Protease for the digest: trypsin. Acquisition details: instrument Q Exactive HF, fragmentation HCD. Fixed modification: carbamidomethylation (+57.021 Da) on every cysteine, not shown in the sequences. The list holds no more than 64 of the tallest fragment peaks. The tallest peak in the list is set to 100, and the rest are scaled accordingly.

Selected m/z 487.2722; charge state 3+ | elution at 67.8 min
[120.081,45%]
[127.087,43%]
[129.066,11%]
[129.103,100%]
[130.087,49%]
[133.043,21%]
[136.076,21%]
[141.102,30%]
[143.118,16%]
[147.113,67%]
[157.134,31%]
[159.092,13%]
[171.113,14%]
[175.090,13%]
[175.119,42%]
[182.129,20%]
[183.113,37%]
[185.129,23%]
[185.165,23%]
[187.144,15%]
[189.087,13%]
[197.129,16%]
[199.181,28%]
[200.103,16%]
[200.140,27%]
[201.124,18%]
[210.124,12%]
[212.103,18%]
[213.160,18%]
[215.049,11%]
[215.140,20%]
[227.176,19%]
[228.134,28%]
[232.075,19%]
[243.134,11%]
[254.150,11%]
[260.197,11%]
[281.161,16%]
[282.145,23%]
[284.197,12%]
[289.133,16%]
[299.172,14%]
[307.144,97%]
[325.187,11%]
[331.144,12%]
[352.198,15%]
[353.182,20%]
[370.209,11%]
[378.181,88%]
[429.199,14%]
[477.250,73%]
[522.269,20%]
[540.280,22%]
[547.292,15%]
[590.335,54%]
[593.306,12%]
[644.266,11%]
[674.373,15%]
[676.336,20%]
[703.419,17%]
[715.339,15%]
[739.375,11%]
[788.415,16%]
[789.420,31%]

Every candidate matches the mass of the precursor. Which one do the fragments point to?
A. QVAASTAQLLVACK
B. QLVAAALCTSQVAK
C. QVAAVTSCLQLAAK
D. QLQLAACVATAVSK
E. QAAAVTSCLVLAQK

A - QVAASTAQLLVACK.

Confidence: 99%
Fragment ions:
  129.103 y(1)-H2O
  130.087 y(1)-NH3
  133.043 imm C(cam)
  147.113 y(1)
  200.140 a(2)
  210.124 b(2)-H2O
  228.134 b(2)
  281.161 b(3)-H2O
  282.145 b(3)-NH3
  284.197 int(LVA)
  289.133 y(2)-H2O
  299.172 b(3)
  307.144 y(2)
  331.144 int(VAC)
  352.198 b(4)-H2O
  353.182 b(4)-NH3
  370.209 b(4)
  378.181 y(3)
  477.250 y(4)
  540.280 b(6)-H2O
  590.335 y(5)
  703.419 y(6)
  739.375 b(8)-H2O